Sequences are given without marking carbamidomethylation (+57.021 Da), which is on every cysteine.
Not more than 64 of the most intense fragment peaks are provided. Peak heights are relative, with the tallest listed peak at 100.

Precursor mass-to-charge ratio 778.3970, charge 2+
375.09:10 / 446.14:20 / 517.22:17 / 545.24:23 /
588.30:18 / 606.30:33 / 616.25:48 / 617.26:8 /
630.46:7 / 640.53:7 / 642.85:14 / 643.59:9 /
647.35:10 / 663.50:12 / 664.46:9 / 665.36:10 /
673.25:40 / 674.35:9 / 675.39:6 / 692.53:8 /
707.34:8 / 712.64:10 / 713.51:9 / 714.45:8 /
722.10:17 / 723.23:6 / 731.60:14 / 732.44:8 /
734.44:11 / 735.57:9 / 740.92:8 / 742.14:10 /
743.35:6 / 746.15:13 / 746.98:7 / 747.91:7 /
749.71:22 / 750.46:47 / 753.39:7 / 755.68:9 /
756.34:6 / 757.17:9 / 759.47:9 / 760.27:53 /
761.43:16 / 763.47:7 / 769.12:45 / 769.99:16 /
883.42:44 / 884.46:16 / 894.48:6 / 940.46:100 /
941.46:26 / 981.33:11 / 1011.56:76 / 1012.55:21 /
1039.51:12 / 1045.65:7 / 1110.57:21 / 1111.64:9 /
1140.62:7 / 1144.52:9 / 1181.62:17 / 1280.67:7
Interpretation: DCVAVAGPLGVTHFL, probability 90%
Precursor mass error: -4.5 ppm; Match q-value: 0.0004; Cleavage: one end was not made by the enzyme
Ions assigned: {"517.22": "y4", "883.42": "y8", "940.46": "y9", "1011.56": "y10", "1110.57": "y11", "1181.62": "y12", "1280.67": "y13", "375.09": "b3", "446.14": "b4", "545.24": "b5", "1039.51": "b11", "1140.62": "b12", "588.30": "a6", "616.25": "b6 or y5", "673.25": "b7 or y6", "769.12": "p-18^2", "884.46": "y8 M+1", "941.46": "y9 M+1", "1012.55": "y10 M+1", "1111.64": "y11 M+1"}

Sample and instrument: Recorded for this sample: run type: standard; material: synthetic tryptic peptide pool. Precursors were fragmented using CID; instrument: Orbitrap Fusion ETD. Fragment masses are of low resolution, good to about 0.5 m/z. These are synthetic peptides, not a digest.